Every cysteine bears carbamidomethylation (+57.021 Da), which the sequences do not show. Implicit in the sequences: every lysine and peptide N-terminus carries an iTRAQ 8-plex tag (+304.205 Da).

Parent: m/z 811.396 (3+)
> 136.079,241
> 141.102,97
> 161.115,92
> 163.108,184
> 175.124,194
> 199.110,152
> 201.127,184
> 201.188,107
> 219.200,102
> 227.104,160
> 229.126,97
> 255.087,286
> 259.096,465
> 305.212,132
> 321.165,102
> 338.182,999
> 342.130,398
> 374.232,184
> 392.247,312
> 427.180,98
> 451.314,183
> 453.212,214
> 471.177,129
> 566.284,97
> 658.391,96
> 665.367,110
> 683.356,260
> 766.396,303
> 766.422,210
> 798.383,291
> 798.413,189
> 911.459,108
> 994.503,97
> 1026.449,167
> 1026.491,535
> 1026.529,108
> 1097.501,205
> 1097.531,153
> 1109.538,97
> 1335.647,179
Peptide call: SYQDLDAPEDEVTVIDYR
Assignment confidence: 99%
Mods: only the fixed ones | Theoretical neutral mass: 2431.1698 Da | Share of listed intensity explained: 48% | Neutral mass: 2431.166 Da
Matched peaks:
338.182 → y2
453.212 → y3
227.104 → y3²⁺
566.284 → y4
665.367 → y5
766.422 → y6
994.503 → y8
1109.538 → y9
1335.647 → y11
392.247 → b1
683.356 → b3
798.383 → b4
911.459 → b5
1026.491 → b6
1097.531 → b7
305.212 → tag ion

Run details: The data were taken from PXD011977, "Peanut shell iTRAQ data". Sample organism: Arachis hypogaea. Sample details: run type: fraction series; material: shell; extract: high-pH reversed-phase peptide fraction; itraq channels: mixed treatment conditions. Protein digestion was performed with trypsin. Mass spectrometer used: TripleTOF 5600.